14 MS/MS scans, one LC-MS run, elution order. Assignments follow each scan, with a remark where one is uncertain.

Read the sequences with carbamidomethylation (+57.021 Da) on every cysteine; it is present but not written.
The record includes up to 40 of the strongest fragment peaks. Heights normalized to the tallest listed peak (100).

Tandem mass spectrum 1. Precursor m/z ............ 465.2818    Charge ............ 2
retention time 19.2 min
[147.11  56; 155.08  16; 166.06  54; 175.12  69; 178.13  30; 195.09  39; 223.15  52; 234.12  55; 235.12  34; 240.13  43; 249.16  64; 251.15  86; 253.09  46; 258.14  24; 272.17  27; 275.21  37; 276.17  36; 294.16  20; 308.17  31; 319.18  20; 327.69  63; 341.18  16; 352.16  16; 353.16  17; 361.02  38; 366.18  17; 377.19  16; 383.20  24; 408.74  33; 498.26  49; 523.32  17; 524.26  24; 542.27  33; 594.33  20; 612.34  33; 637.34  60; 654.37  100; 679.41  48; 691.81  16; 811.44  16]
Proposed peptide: LHGVTFKK
Match probability: 0.90
Calculated monoisotopic mass: 928.5494 Da | Bonds covered: 6 of 7
Identified fragments: 147.11 is y1, 223.15 is a2, 240.13 is internal GVT-H2O, 251.15 is b2, 258.14 is internal GVT, 275.21 is y2, 294.16 is internal HGV, 308.17 is b3, 319.18 is b6-H2O++, 408.74 is y7++, 523.32 is y4, 637.34 is b6-H2O, 679.41 is y6

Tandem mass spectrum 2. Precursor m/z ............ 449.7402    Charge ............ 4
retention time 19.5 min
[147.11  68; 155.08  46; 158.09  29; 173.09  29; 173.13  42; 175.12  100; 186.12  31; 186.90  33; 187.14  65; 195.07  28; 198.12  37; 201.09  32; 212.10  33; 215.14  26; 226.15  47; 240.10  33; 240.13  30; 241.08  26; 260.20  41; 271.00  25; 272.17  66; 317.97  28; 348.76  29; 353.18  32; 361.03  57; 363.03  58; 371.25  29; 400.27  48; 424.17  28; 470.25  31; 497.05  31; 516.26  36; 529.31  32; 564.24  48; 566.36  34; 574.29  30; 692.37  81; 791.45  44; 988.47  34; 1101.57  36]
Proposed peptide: AEKPEHAEIVYEKPR
Match probability: 0.98
Calculated monoisotopic mass: 1794.9264 Da | Bonds covered: 6 of 14
Identified fragments: 158.09 is y1-NH3, 173.09 is a2, 175.12 is y1, 201.09 is b2, 272.17 is y2, 400.27 is y3, 529.31 is y4, 564.24 is internal PEHAE, 692.37 is y5, 988.47 is b9-NH3

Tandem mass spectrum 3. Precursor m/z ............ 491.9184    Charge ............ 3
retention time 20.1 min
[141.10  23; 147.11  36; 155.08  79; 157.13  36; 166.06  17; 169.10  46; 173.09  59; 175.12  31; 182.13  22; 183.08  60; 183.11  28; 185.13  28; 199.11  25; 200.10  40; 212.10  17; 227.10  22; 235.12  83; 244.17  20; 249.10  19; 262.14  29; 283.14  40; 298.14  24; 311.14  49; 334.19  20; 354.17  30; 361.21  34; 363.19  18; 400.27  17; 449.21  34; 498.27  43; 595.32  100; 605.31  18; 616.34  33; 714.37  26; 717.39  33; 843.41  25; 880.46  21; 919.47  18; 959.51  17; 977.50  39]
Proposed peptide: QVTPEEGKELSEK
Match probability: 0.50
Alternatives: none of these, probability 0.50
Identified fragments: 147.11 is y1, 173.09 is y3-H2O++, 363.19 is y3, 605.31 is y5, 919.47 is y8

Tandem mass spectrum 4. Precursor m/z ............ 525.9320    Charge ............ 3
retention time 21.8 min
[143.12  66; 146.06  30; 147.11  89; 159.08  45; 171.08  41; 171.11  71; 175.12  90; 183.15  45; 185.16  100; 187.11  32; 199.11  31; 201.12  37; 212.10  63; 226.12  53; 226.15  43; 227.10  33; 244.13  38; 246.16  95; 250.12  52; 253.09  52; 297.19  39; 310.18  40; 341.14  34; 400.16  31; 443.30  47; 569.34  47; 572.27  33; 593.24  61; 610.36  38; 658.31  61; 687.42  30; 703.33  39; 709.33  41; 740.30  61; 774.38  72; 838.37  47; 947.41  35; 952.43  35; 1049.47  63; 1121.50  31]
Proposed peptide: VLKDAPNEHDFYK
Match probability: 0.95
Calculated monoisotopic mass: 1574.7729 Da | Bonds covered: 6 of 12
Identified fragments: 147.11 is y1, 185.16 is a2, 310.18 is y2, 341.14 is internal PNE, 400.16 is internal HDF, 572.27 is y4, 709.33 is y5, 740.30 is internal PNEHDF, 838.37 is y6, 1049.47 is y8

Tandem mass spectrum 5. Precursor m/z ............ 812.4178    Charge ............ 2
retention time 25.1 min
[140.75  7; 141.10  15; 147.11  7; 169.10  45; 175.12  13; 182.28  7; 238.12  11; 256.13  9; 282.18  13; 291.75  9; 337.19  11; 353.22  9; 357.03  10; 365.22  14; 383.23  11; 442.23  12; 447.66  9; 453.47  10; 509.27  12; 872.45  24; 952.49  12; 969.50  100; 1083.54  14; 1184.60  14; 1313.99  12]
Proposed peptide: SAPALTNPPAATANAEK
Match probability: 0.90
Calculated monoisotopic mass: 1622.8264 Da | Bonds covered: 6 of 16
Identified fragments: 141.10 is internal AP-CO, 147.11 is y1, 169.10 is internal AP, 238.12 is b3-H2O, 256.13 is b3, 282.18 is internal PAL, 337.19 is internal PPAA, 353.22 is internal APAL, 383.23 is internal PALT, 872.45 is y9, 952.49 is y10-NH3, 969.50 is y10, 1083.54 is y11, 1184.60 is y12

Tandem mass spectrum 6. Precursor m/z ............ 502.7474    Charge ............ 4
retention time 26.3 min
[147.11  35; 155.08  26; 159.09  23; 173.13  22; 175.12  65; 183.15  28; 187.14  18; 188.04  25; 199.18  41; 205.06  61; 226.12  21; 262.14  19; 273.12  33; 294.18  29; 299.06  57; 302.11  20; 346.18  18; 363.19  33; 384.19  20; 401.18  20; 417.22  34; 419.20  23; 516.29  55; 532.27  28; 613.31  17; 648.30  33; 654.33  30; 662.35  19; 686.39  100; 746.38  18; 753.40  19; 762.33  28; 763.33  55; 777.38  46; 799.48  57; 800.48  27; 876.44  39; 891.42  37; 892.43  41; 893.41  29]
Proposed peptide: PPPPSHPGMAGPSNFDKFK
Match probability: 0.45
Alternatives: none of these, probability 0.55
Identified fragments: 147.11 is y1, 294.18 is y2, 384.19 is b8++, 613.31 is b6
Probable second peptide in the scan: GM(+15.99)IGIVAGGGR (2+), giving 175.12 is y1, 205.06 is b2, 346.18 is y4, 417.22 is y5, 516.29 is y6, 686.39 is y8, 799.48 is y9

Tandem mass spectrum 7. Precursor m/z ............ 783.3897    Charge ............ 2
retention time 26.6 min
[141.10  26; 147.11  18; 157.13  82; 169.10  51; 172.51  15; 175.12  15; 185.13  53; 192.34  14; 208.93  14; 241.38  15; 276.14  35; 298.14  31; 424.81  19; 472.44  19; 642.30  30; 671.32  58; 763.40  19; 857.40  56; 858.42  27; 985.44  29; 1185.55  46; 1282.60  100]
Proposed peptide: AIVPAEQWGHTSNR
Match probability: 0.85
Alternatives: none of these, probability 0.15
Calculated monoisotopic mass: 1564.7746 Da | Bonds covered: 6 of 13
Identified fragments: 141.10 is internal PA-CO, 157.13 is a2, 169.10 is internal PA, 175.12 is y1, 185.13 is b2, 298.14 is internal PAE, 671.32 is y6, 857.40 is y7, 1185.55 is y10, 1282.60 is y11

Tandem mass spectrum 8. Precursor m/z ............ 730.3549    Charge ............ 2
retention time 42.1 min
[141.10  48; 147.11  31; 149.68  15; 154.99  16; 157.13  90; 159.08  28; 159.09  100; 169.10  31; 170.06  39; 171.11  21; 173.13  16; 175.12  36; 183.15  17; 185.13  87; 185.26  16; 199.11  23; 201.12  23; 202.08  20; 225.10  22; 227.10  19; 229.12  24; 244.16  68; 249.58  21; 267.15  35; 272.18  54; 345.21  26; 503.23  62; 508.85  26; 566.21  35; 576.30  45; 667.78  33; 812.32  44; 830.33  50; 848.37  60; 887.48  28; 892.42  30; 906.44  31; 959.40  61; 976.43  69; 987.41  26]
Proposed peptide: AILWQDSDADTPK
Match probability: 0.85
Alternatives: none of these, probability 0.15
Calculated monoisotopic mass: 1458.6991 Da | Bonds covered: 6 of 12
Identified fragments: 147.11 is y1, 157.13 is a2, 159.09 is immonium W, 185.13 is b2, 244.16 is y2, 345.21 is y3, 848.37 is y8, 959.40 is y9-NH3, 976.43 is y9

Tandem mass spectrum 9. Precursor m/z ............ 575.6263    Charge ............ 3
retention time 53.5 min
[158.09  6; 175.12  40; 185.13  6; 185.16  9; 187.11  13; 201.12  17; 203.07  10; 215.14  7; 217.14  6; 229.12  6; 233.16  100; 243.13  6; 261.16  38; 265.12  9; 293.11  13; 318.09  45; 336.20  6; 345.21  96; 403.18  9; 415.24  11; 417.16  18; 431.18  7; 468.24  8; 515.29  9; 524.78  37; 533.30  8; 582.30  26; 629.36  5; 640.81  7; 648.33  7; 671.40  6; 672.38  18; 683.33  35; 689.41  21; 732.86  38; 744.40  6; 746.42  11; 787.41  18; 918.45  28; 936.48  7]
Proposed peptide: no confident match

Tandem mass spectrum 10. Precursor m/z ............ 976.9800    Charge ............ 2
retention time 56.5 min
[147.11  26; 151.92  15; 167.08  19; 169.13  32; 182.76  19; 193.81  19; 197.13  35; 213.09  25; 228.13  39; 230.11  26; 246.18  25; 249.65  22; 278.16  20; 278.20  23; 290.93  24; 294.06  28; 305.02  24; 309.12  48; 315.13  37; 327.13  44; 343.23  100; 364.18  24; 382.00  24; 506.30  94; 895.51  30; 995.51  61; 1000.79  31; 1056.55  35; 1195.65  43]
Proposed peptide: ESQEGVQTVVQFDYPVK
Match probability: 0.90
Calculated monoisotopic mass: 1951.9527 Da | Bonds covered: 6 of 16
Identified fragments: 147.11 is y1, 246.18 is y2, 315.13 is internal QEG, 327.13 is b3-H2O, 343.23 is y3, 506.30 is y4, 995.51 is y8, 1195.65 is y10

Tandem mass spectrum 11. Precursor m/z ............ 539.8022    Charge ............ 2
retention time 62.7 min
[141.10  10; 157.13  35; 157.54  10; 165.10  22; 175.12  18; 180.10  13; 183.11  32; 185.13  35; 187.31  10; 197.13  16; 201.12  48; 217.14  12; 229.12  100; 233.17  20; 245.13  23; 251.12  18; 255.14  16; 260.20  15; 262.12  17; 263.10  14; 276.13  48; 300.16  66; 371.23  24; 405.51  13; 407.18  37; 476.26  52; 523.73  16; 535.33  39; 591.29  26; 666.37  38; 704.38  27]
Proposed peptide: LDALMFQIK
Match probability: 0.90
Calculated monoisotopic mass: 1077.5893 Da | Bonds covered: 5 of 8
Identified fragments: 201.12 is a2, 229.12 is b2, 260.20 is y2, 300.16 is b3, 371.23 is y3-NH3, 407.18 is internal MFQ, 535.33 is y4, 666.37 is y5
Probable second peptide in the scan: GGFILDGFPR (2+), giving 175.12 is y1, 262.12 is b3, 476.26 is y4, 591.29 is y5, 704.38 is y6

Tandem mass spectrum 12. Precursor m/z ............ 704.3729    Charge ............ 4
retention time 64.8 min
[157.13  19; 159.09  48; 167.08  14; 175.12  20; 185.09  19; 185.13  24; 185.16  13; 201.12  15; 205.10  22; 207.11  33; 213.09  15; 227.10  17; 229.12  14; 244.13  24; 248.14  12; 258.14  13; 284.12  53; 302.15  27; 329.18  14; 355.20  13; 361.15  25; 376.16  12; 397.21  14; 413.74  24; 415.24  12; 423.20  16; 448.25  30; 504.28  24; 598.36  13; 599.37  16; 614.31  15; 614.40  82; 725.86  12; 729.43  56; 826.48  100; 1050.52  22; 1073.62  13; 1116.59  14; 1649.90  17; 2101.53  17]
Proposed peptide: FGEPADVLSLHTHSISPSLPDGAVLVR
Match probability: 0.60
Alternatives: none of these, probability 0.40
Identified fragments: 175.12 is y1, 205.10 is b2, 284.12 is internal GEP, 413.74 is y8++, 614.40 is y6, 729.43 is y7, 826.48 is y8

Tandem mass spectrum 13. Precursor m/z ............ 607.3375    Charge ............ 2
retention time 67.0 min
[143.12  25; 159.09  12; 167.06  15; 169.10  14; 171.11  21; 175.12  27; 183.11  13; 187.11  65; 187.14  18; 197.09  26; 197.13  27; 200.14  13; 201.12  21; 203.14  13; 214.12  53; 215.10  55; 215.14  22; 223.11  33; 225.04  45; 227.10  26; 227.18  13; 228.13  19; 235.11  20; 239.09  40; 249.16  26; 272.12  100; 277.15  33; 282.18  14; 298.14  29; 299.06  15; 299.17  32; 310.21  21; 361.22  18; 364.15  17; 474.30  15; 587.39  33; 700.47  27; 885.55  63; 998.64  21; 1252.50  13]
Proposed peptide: no peptide assigned
Several fragments fit a peptide of similar m/z: VNIGQILISVR (2+), giving 175.12 is y1, 214.12 is b2, 361.22 is y3, 474.30 is y4, 587.39 is y5, 700.47 is y6, 885.55 is y8, 998.64 is y9

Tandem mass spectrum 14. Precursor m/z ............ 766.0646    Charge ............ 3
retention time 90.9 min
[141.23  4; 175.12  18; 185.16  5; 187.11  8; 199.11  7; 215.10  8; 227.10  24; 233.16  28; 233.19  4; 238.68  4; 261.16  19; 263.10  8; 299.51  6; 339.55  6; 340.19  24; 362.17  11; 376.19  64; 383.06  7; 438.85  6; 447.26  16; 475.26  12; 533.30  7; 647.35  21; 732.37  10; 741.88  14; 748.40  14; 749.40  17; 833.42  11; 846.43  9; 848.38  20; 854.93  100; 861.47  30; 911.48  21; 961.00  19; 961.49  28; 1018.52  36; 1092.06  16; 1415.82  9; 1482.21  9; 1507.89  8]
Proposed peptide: unassigned

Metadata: The sample analysed here came from Madurella mycetomatis. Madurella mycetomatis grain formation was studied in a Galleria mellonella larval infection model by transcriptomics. The sample: strain: MM55; material: mycelia; treatment: iron limitation; time: 7 days; medium: iron-deplete yeast nitrogen base with glucose and glutamine, pH 6.5; extract: SDS lysate, FASP tryptic digest. The enzyme used for digestion was trypsin. Acquisition: HCD on Q Exactive.